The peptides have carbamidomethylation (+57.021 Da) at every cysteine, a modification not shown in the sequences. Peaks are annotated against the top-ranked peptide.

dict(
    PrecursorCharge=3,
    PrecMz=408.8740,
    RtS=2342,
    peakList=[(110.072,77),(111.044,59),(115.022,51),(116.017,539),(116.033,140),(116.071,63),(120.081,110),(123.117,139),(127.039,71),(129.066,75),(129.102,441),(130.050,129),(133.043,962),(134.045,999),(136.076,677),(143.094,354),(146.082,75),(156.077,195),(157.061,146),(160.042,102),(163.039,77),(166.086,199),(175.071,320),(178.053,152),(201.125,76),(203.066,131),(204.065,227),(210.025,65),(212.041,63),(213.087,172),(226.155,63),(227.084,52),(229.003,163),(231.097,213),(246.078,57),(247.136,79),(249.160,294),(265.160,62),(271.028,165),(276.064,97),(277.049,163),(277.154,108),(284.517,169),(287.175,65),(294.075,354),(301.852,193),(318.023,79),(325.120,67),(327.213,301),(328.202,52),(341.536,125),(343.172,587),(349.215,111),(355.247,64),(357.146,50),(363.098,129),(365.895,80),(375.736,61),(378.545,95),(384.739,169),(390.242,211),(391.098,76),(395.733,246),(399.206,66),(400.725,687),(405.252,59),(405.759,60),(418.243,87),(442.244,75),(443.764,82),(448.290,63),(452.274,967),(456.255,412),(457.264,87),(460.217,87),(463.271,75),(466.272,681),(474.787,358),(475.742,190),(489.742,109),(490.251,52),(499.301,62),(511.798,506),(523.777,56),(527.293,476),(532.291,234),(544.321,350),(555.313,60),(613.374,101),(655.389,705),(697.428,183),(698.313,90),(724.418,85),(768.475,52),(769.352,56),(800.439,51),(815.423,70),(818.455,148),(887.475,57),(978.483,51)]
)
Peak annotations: 116.033 y1-H2O | 133.043 immonium C(cam) | 134.045 y1 | 136.076 immonium Y | 276.064 y2-H2O | 294.075 y2 | 343.172 b3 | 400.725 b7-H2O++ | 405.252 KYI internal | 456.255 b4 | 457.264 b8-H2O++ | 466.272 b8++ | 499.301 a5 | 527.293 b5 | 655.389 b6 | 698.313 y5 | 769.352 y6 | 800.439 b7-H2O | 818.455 b7
Peptide: RADLAKYICD
Estimated confidence: confident
Modified residues: only the fixed ones
Theoretical neutral mass: 1223.5969 Da
Matched intensity: 38%
Bond coverage: 7 of 9
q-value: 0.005
Source protein: Albumin (ALB, P02769)
Protein positions: 280-289
Species: Bos taurus
Measured neutral mass: 1223.600 Da

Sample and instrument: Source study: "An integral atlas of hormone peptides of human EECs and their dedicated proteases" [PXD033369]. Sampled organism(s): Homo sapiens. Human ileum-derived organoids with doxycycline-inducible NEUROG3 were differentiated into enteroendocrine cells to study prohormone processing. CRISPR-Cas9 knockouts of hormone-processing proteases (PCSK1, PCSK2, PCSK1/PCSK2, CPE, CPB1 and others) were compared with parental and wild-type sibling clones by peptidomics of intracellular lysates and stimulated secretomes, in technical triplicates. Experimental condition: genotype: CPE knockout. The workflow contained no protease digestion step. Source instrument: Orbitrap Exploris 480.